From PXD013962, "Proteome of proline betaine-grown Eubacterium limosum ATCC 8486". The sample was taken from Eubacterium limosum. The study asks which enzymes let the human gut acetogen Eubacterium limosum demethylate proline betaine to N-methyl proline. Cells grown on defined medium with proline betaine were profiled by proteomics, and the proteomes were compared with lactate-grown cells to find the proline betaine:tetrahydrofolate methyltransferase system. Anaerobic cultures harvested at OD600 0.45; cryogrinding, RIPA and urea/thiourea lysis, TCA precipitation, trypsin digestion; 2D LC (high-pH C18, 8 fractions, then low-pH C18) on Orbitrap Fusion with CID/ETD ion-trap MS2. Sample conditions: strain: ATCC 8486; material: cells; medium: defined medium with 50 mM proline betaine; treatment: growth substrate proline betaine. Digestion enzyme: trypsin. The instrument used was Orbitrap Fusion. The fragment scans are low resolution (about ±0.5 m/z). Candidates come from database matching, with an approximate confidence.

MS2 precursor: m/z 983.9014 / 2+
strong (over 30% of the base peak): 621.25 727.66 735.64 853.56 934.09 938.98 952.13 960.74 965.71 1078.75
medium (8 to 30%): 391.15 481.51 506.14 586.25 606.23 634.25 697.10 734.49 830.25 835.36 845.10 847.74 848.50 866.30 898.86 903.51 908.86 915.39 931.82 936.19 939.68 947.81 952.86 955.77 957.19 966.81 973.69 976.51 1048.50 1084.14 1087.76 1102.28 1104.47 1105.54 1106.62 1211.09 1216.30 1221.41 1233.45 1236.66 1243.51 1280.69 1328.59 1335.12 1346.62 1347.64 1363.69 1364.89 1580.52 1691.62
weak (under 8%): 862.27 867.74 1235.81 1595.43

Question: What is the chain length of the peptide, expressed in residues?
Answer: Residues: 16.

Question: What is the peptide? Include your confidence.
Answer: EDEDDEEEELIDDMIK
ID confidence: very high

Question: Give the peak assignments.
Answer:
391.15: y3
506.14: y4
586.25: b5-H2O
621.25: y5
734.49: y6
862.27: b7
976.51: y8
1102.28: b9-H2O
1105.54: y9
1106.62: y9 iso1
1233.45: b10
1328.59: b11-H2O
1346.62: b11 or y11-NH3
1363.69: y11

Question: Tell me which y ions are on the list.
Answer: y3, y4, y5, y6, y8, y9 and y11.

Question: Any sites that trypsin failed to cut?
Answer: No, none.

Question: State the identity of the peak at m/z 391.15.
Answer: m/z 391.15 corresponds to y3, i.e. the last 3 residues (MIK), charge 1+.